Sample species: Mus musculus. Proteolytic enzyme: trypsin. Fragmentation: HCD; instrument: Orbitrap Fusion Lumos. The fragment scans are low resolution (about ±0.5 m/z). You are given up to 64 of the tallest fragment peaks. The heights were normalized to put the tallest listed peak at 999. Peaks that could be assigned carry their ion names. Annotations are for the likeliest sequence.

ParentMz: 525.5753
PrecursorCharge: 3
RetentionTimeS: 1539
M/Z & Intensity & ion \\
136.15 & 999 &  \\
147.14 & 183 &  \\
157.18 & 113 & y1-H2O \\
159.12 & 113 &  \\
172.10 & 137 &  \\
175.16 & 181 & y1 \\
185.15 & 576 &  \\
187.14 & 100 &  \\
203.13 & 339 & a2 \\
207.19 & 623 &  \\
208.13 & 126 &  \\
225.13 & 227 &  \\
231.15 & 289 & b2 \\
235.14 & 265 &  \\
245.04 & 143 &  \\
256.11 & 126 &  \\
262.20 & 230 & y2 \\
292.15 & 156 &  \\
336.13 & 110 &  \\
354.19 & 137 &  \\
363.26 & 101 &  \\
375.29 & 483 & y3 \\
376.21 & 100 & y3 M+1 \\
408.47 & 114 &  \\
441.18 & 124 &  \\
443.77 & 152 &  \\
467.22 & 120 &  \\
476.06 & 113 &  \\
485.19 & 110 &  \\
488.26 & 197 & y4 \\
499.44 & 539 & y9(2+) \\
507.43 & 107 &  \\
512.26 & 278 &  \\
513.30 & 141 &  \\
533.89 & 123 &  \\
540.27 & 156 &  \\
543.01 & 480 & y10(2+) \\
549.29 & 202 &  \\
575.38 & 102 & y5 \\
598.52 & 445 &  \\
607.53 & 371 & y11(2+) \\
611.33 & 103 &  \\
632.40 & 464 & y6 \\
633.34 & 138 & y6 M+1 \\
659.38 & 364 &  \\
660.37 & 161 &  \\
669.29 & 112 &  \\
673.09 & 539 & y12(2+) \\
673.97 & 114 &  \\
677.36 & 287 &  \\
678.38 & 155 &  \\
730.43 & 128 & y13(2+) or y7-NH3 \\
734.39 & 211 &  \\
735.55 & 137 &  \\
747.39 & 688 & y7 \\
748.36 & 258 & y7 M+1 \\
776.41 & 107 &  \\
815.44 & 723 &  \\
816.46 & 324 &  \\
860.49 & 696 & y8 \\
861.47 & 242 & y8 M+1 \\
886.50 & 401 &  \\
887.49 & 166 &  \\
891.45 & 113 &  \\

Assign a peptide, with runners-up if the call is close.
1. DDMESHLDGSLISR [confident, 99%]

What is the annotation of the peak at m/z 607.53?
The peak at m/z 607.53 is assigned to y11(2+), which represents the last 11 residues (ESHLDGSLISR), charge 2+.

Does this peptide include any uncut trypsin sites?
Missed cleavages: none.

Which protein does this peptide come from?
Isoform Alpha of Nectin-2 (Nectin2, P32507-2), residues 449 to 462; number of other genes with the same peptide: 3.

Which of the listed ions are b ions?
b2.